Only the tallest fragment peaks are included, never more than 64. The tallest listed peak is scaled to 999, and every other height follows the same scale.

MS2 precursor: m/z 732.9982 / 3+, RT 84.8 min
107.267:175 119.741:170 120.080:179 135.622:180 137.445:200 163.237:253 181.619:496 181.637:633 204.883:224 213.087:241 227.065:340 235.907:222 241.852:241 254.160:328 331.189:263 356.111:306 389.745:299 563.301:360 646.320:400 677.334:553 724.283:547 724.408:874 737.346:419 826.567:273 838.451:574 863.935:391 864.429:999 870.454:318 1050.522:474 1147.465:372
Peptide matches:
#1 [-17.0265]-QDEDPRPPDNPDNPYGFLK	fairly confident, 90%
Modifications: cyclisation to pyroglutamate on the N-terminus
Elemental formula: C97H137N25O34
Monoisotopic mass: 2195.9760 Da
Precursor mass error: -1.5 ppm
Intensity explained: 44%
Bonds covered: 7 of 18
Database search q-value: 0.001
Observed mass: 2195.973 Da
Order taken from the database: Q1-D2, P5-R6, P7-N10, P11-D12, P14-K19
Peak annotations:
m/z 724.408: y6
m/z 838.451: y7
m/z 1050.522: y9
m/z 737.346: y13^2+
m/z 863.935: y15^2+
m/z 227.065: b2
m/z 356.111: b3
m/z 724.283: b6
m/z 1147.465: b10
m/z 677.334: internal-PRPPDN
m/z 120.080: Imm-F

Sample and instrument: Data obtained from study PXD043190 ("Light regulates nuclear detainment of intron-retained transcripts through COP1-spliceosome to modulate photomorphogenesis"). Taxon: Arabidopsis thaliana. Conditions of this sample: genotype: DCS2 overexpression (YFP tag); treatment: immunoprecipitation bait DCS2 (YFP tag). The enzyme used for digestion was trypsin. The instrument in this experiment was Orbitrap Fusion; ions were fragmented by HCD.